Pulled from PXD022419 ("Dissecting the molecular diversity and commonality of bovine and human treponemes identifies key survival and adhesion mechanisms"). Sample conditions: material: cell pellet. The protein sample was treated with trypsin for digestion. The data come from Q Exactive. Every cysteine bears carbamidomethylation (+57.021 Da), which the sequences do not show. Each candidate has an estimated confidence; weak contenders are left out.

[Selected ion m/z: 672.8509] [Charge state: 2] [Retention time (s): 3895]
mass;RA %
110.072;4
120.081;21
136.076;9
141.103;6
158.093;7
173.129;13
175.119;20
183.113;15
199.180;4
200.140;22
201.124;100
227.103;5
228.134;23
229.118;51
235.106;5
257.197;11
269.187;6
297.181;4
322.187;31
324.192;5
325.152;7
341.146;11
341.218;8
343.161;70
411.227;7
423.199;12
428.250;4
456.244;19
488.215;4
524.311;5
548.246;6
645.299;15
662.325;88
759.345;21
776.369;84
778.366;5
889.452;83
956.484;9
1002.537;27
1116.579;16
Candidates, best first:
1. DLNLLNPNEFR: 99%
PTMs: none
Theoretical neutral mass: 1343.6834 Da
Matched intensity: 85%
Bonds covered: 7 of 10
Source protein: Aspartate--tRNA ligase (aspS, A0A0B7GXJ0)
Ion assignments: imm F (120.081), y1-NH3 (158.093), y1 (175.119), internal-LN-CO (200.140), a2 (201.124), internal-LN (228.134), b2 (229.118), y2 (322.187), b3-H2O (325.152), internal-PNE (341.146), internal-LNL (341.218), b3 (343.161), a4 (428.250), b4 (456.244), internal-PNEF (488.215), y4-NH3 (548.246), y5-NH3 (645.299), y5 (662.325), y6-NH3 (759.345), y6 (776.369), y7 (889.452), y8 (1002.537), y9 (1116.579)